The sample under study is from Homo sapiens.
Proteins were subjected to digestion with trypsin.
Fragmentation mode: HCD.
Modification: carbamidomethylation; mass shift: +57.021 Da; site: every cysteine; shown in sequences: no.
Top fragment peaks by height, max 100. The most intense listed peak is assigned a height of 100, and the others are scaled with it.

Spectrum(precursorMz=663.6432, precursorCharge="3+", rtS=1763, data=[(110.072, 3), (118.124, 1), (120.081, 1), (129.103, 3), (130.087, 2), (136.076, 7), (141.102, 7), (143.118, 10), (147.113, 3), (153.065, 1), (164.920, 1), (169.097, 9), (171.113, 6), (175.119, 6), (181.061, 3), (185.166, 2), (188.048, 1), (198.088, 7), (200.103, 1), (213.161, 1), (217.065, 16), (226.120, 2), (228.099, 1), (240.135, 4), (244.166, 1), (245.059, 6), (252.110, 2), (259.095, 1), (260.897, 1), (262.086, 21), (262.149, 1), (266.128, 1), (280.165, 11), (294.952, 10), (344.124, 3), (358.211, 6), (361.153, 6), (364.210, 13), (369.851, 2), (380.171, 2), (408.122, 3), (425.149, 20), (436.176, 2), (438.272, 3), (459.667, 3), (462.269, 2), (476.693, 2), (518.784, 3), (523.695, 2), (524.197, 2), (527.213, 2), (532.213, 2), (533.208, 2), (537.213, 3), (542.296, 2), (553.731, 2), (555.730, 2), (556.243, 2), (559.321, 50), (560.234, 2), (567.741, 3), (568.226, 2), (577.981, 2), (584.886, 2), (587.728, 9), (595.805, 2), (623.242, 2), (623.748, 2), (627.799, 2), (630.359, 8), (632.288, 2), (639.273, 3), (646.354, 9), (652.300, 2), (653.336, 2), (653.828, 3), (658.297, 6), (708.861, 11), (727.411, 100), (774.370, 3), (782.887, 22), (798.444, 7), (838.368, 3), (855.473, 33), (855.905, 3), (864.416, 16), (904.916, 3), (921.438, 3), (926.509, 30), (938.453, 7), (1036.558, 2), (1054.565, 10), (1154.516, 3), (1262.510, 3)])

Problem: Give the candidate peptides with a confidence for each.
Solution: M(ox)NYMQNHQAGAPAPSLSR
Chance of being right: 99%
Next best: none in contention

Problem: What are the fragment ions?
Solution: y7+ (727.411), y5+ (559.321), y9+ (855.473), y10+ (926.509), y15++ (782.887), b2+ (262.086), b3+ (425.149), y16++ (864.416), y7++ (364.210), y5++ (280.165), y14-NH3++ (708.861), y11+ (1054.565), b10-NH3++ (587.728), int AP (169.097), y6+ (630.359), imm Y (136.076), b2-CH4SO+ (198.088), y8+ (798.444), int AP-CO (141.102), b2-NH3+ (245.059), y3-NH3+ (358.211), y1+ (175.119), b3-CH4SO+ (361.153), int APA (240.135), b7-NH3++ (459.667), y17++ (921.438), y16-NH3++ (855.905), b11+ (1262.510), int NYMQ (537.213), y15-NH3++ (774.370), y11-H2O++ (518.784), imm H (110.072), b3-NH3+ (408.122), y5-NH3+ (542.296), y11-H2O+ (1036.558), int NH (252.110), b8-NH3++ isotope (524.197), b8-NH3++ (523.695), b8++ (532.213), b11-NH3++ isotope (623.748), int QNH (380.171), y4+ (462.269), b11-NH3++ (623.242), y13++ (653.336), int GAP (226.120), int HQ (266.128), y2+ (262.149), int QA (200.103)